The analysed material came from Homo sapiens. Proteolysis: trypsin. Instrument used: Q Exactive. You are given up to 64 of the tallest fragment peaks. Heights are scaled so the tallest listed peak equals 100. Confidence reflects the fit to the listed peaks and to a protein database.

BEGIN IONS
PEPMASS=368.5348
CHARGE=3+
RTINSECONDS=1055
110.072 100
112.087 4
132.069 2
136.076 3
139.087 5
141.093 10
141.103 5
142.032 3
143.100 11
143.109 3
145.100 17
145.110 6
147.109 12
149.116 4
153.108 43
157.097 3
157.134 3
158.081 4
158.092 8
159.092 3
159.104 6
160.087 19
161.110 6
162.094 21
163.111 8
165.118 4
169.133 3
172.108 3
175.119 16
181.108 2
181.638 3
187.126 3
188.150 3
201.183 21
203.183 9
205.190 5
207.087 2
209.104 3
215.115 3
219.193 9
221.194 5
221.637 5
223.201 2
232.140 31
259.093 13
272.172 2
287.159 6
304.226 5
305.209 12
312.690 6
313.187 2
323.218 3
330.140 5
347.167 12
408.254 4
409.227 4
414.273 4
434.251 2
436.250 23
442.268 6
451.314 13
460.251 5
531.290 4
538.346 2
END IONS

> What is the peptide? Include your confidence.
[iTRAQ8plex]-MHAIN[Deamidated]GR (0.99)

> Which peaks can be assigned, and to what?
| m/z | ion |
|---|---|
| 110.072 | imm H |
| 232.140 | y2 |
| 436.250 | b1 |
| 175.119 | y1 |
| 347.167 | y3 |
| 158.092 | y1-NH3 |
| 287.159 | b2 2+ |
| 330.140 | y3-NH3 |
| 460.251 | y4 |
| 531.290 | y5 |
| 408.254 | a1 |
| 112.087 | imm R-NH3 |
| 215.115 | y2-NH3 |

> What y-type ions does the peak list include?
y1, y2, y3, y4 and y5.

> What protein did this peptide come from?
Ceruloplasmin (CP, P00450), residues 958 to 964.

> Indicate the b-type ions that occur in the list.
b1 and b2.

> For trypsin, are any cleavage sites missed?
The peptide contains none.